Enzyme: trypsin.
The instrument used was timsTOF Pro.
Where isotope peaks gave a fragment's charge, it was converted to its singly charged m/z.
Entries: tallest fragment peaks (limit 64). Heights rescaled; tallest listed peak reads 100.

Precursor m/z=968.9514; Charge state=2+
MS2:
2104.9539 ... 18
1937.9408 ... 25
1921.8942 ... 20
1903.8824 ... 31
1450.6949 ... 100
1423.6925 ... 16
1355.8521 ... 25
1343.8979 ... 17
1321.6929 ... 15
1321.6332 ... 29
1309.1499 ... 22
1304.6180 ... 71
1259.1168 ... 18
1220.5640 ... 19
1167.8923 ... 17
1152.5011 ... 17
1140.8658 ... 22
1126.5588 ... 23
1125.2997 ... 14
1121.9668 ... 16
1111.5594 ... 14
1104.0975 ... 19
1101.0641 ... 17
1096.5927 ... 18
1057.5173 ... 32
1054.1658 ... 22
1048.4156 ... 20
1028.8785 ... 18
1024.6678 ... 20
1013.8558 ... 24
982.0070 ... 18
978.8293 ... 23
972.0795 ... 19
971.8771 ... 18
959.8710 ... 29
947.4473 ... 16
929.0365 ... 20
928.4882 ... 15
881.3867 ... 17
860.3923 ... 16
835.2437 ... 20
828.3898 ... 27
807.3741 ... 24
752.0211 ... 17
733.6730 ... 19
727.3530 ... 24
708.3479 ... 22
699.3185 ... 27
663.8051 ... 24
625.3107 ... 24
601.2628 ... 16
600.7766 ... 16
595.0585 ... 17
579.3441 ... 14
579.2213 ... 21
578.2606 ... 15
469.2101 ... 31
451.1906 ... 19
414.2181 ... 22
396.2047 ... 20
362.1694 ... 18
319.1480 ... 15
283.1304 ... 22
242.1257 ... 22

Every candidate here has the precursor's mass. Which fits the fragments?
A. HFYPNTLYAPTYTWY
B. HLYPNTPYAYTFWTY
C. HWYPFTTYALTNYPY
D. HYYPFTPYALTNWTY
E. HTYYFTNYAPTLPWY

Candidate B: HLYPNTPYAYTFWTY. The matched b and y ions number 1 for A, 7 for B, 1 for C, 2 for D and 0 for E.

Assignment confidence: 0.99
Explained peaks: 283.1304 (y2), 469.2101 (y3), 414.2181 (b3), 625.3107 (b5), 1057.5173 (b9), 1220.5640 (b10), 1321.6332 (b11), 451.1906 (y3-H2O), 699.3185 (y5-H2O), 396.2047 (b3-H2O), 708.3479 (b6-H2O), 1304.6180 (b11-NH3), 1450.6949 (b12-H2O)